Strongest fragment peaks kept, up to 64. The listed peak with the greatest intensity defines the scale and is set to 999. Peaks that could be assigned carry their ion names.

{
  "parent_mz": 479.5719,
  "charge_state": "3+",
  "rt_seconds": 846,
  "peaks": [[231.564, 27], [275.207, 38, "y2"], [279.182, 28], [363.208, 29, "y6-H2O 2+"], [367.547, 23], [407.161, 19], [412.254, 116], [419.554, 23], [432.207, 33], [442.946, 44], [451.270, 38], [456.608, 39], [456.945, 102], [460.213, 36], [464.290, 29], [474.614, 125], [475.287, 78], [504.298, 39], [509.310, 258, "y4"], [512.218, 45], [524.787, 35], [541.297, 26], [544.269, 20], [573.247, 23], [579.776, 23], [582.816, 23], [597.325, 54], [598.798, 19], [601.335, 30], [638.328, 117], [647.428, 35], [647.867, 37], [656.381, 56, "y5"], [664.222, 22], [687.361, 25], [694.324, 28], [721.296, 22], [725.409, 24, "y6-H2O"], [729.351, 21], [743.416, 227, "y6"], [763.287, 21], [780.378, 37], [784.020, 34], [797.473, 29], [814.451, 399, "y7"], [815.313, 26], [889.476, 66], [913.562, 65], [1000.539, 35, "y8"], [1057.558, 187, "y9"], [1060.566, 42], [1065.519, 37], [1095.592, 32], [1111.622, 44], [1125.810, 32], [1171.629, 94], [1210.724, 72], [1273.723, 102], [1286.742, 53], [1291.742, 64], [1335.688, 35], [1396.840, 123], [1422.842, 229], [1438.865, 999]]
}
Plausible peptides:
* YCLGWASFPHKK - 99%
Mods: none
Molecular formula: C69H97N17O15S
Theoretical neutral mass: 1435.7071 Da
Share of listed intensity explained: 26%
Bonds covered: 7 of 11
Organism: Mus musculus
Order taken from the database: Y1-L3, P9-H10

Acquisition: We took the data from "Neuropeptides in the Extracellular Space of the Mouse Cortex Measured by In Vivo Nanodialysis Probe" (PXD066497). This sample is of Mus musculus origin. Protease: none. The spectra were recorded on timsTOF Pro.